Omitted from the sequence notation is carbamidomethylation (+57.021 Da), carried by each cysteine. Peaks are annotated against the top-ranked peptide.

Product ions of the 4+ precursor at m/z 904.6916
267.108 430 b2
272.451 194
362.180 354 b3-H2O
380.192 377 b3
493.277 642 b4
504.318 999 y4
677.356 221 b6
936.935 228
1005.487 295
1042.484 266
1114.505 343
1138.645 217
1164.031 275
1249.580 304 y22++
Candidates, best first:
- HELLPSVNDITAVGPAHFYATNDHYFSDPFLK - 60%
- something else - 40%

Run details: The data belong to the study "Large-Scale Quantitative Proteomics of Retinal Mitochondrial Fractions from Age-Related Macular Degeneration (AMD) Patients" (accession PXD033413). The sample was taken from Homo sapiens. Recorded for this sample: material: retinal pigment epithelium, organelle-enriched fraction; clinical group: no AMD (Minnesota Grading System stage 1). The protease here was trypsin. What were the spectra measured on? Orbitrap Fusion Lumos.